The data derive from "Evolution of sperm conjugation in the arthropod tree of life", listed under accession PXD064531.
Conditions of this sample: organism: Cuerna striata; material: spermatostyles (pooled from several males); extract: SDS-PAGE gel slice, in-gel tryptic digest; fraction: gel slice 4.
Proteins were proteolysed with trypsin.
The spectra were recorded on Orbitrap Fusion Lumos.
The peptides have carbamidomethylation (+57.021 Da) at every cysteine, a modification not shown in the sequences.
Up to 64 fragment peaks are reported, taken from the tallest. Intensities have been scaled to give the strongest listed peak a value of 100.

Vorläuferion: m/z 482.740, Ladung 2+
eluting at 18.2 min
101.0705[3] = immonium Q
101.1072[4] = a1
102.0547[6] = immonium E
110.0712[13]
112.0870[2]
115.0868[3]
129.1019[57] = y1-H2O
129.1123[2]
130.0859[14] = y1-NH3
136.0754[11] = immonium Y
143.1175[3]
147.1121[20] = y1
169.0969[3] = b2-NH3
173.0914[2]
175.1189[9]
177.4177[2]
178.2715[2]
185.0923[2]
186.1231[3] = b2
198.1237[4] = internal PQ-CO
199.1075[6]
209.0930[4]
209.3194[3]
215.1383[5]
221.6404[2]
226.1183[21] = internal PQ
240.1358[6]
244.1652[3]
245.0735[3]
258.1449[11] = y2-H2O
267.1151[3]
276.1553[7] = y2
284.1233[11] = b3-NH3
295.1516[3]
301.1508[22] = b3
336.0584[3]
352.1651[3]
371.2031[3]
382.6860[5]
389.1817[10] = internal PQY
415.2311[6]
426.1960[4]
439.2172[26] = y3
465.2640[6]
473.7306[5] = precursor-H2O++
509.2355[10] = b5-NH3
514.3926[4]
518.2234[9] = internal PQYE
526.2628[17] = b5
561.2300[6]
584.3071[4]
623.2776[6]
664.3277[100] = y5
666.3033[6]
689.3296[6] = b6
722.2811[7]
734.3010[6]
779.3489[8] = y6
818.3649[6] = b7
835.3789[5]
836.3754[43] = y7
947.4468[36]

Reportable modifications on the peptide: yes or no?
The answer is no.

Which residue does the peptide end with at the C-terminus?
K, lysine.

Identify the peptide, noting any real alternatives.
KGDPQYEK (confident)

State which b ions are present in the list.
b2, b3, b5, b6 and b7.

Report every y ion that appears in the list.
y1, y2, y3, y5, y6 and y7.